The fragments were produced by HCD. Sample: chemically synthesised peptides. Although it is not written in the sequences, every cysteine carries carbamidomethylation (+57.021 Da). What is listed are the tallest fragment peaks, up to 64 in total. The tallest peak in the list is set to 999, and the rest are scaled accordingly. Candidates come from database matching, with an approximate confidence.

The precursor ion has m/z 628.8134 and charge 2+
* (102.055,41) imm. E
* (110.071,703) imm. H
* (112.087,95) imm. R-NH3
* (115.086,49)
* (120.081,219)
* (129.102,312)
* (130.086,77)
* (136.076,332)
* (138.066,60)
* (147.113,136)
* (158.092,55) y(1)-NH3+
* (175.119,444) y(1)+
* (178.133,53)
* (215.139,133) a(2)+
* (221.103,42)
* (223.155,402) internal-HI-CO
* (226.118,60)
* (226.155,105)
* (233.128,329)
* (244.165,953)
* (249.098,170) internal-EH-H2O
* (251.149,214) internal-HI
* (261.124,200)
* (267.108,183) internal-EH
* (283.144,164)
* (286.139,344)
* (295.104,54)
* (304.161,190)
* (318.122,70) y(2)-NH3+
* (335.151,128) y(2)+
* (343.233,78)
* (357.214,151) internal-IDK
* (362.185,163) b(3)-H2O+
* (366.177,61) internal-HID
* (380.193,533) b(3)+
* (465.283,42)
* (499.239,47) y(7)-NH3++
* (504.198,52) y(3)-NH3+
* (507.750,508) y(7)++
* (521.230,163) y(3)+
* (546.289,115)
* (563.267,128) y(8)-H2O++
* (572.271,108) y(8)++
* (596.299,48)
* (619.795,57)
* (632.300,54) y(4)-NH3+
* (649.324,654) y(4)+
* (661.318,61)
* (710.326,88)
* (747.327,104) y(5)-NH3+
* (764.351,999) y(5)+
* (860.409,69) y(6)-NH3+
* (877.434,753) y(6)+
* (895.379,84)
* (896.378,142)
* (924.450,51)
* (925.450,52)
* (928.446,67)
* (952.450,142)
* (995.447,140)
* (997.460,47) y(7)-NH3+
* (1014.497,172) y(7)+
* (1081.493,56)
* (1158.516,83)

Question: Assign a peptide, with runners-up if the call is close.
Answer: LEHIDKWCR, 0.99

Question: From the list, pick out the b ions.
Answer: b3.

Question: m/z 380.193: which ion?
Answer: That's b(3)+ at m/z 380.193, in other words the first 3 residues (LEH), charge 1+.